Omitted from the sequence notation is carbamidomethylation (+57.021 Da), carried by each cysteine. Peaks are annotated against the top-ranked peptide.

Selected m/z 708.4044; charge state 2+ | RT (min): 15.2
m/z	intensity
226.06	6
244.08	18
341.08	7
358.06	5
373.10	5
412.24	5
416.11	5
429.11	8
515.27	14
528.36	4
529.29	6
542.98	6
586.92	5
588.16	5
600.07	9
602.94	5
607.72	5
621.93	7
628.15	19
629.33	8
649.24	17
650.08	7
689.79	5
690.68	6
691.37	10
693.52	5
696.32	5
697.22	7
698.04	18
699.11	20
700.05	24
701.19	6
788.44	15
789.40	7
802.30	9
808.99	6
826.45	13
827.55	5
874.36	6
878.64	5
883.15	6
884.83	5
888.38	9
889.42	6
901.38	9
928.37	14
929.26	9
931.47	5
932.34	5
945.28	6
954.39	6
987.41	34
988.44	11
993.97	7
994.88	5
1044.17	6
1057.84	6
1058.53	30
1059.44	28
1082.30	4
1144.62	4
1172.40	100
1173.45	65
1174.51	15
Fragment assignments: y2 +PK at 244.08, y3 +N at 358.06, y4 +A at 429.11, y6 +YV at 691.37, y7 +P at 788.44, y8 +I at 901.38, y9++ +R at 529.29, b5 at 515.27, b6 +I at 628.15, b8 +PY at 888.38, b9 +V at 987.41, b10 +A at 1058.53, b11 +N at 1172.40, y2-H2O at 226.06, precursor-H2O++ at 699.11, precursor-NH3++ at 700.05, y7 isotope at 789.40, b8 isotope at 889.42, b9 isotope at 988.44, b11 isotope at 1173.45
Proposed peptides:
1. SASIRIPYVANPK | near certain
Formula: C64H106N18O18; Mass error: +0.7 ppm; Share of listed intensity explained: 56%; Observed mass: 1414.794 Da; Order taken from the database: S1-I4, P12-K13

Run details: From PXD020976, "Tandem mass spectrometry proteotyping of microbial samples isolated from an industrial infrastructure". Protease used: trypsin. Data were collected on LTQ Orbitrap. Fragment masses are of low resolution, good to about 0.5 m/z.